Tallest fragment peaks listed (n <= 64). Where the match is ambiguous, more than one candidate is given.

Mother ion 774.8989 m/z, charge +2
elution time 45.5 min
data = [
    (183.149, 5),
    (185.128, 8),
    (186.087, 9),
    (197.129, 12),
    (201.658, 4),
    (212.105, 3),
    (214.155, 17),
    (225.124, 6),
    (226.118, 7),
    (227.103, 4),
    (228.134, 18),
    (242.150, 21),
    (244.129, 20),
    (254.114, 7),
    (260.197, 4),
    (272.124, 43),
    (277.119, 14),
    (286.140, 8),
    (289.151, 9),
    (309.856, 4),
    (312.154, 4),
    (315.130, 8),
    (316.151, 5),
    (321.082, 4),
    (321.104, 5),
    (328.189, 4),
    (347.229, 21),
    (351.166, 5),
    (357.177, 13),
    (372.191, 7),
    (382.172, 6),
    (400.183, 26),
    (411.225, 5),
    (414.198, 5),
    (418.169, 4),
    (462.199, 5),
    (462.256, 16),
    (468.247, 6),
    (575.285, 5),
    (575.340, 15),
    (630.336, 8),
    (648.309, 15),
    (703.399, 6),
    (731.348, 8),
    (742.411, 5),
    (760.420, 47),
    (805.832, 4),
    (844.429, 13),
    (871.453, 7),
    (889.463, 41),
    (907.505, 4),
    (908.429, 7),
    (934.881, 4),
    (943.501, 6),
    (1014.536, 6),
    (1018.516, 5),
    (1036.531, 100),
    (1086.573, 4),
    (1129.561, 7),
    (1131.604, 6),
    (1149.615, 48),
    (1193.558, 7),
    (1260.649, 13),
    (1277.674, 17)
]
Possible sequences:
1. DGVQIFEGQLDSLK - 0.99
PTMs: none | Chemical formula: C68H109N17O24 | Mass error: +0.1 ppm | Bonds covered: 10 of 13 | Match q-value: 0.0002 | Protein: Translation initiation factor IF-2 (infB, Q8KFT1) | Organism: Chlorobaculum tepidum | Order not fixed by the main ion series: D1-V3, L13-K14
Interpreted peaks:
- 1036.531: y9+
- 1149.615: y10+
- 760.420: y7+
- 272.124: b3+
- 889.463: y8+
- 400.183: b4+
- 347.229: y3+
- 244.129: a3+
- 228.134: VQ internal
- 1277.674: y11+
- 462.256: y4+
- 575.340: y5+
- 277.119: FE internal
- 357.177: QLD internal
- 1260.649: y11-NH3+
- 186.087: GQ internal
- 630.336: y11-H2O++
- 315.130: EGQ internal
- 871.453: y8-H2O+
- 254.114: b3-H2O+
- 1131.604: y10-H2O+
- 382.172: b4-H2O+
- 703.399: y6+
- 742.411: y7-H2O+
- 1018.516: y9-H2O+
- 414.198: GQLD internal
- 462.199: FEGQ internal
- 316.151: LDS internal
- 260.197: y2+
Further peaks fit a co-eluting peptide: LAGLDAVIM(+15.99)PGFGDR [z=2] - b2+ 185.128, b3+ 242.150, y6+ 648.309, y8+ 908.429, y11+ 1193.558

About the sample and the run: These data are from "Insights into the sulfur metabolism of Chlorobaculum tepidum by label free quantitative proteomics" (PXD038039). This one is from Chlorobaculum tepidum TLS. Sample conditions: material: extracellular sulfur globules; time: 40 hours post incubation. Protein digestion was performed with trypsin. MS2 fragmentation method: HCD.